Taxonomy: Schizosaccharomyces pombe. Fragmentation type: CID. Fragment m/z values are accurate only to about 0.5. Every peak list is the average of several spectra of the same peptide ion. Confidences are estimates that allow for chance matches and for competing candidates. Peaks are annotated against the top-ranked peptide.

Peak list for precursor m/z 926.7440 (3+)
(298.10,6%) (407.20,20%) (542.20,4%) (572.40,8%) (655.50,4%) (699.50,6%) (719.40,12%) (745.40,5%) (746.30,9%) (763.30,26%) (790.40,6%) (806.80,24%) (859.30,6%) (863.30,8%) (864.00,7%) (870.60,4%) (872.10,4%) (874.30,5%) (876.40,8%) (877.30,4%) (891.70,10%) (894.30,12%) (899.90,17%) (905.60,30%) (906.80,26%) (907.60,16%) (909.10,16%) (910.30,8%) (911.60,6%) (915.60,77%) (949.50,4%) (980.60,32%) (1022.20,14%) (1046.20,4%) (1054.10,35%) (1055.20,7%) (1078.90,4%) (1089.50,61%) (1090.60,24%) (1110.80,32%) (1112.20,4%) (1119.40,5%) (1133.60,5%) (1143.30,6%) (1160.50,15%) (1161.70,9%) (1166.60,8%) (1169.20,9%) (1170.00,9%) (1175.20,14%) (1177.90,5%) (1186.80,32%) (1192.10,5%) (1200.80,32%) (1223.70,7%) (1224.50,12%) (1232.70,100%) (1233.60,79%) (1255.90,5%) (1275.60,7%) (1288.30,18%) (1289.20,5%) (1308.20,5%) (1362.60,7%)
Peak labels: [(298.10, "b(2)-NH3"), (407.20, "y(3)"), (542.20, "b(4)-NH3"), (699.50, "y(11)++"), (763.30, "y(13)++"), (806.80, "y(14)++"), (859.30, "y(7)"), (863.30, "y(15)++"), (980.60, "y(17)++"), (1022.20, "y(8)"), (1054.10, "y(18)++"), (1110.80, "y(19)++"), (1166.60, "b(9)"), (1175.20, "y(20)++"), (1186.80, "b(20)++"), (1232.70, "y(21)++")]
Top candidate: WQDELM(+15.99)FSLSGANNM(+15.99)YHSLDYPK (prob. 99%)
Theoretical neutral mass: 2777.2102 Da
Bond coverage: 12 of 22
Source protein: Thiol-specific monooxygenase (fmo1, Q9HFE4)
Residues the ladder does not order: W1-Q2, F7-S8, G11-A12, N13-M15, H17-D20, Y21-K23